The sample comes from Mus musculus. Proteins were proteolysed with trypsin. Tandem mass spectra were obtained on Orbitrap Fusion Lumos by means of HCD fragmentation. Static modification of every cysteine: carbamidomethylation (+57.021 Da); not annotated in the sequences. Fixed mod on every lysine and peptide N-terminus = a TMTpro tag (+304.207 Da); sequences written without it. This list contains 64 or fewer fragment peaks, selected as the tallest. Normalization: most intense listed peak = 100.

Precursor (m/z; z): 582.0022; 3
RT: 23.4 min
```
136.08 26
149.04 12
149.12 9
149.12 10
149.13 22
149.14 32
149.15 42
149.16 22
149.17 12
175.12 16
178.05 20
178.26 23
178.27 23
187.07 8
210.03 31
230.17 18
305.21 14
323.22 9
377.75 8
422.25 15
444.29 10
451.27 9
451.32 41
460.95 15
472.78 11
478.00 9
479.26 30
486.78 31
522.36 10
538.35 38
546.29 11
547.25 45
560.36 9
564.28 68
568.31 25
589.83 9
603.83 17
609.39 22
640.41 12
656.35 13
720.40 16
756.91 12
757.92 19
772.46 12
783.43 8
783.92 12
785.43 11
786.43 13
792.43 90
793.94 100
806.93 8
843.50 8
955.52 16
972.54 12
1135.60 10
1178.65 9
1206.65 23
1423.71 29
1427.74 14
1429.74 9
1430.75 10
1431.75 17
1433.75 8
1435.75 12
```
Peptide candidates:
#1 RPVGEEYASK (0.99)
Monoisotopic mass: 1742.9812 Da
Precursor mass error: +2.0 ppm
Cleavages seen: 5 of 9
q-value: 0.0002
Protein match: Haloacid dehalogenase-like hydrolase domain-containing protein 3 (Hdhd3, Q9CYW4)
Position in protein: 23-32
Neutral mass: 1742.985 Da
Residues whose order the peaks leave open: R1-E5
Fragment annotation: 136.08 imm. Y, 305.21 cleaved tag, 422.25 b5^2+, 451.32 y1, 486.78 b6^2+, 538.35 y2, 568.31 b7^2+, 603.83 b8^2+, 609.39 y3, 640.41 b3-NH3, 772.46 y4, 843.50 b5, 955.52 b6-NH3, 972.54 b6, 1135.60 b7, 1178.65 a8, 1206.65 b8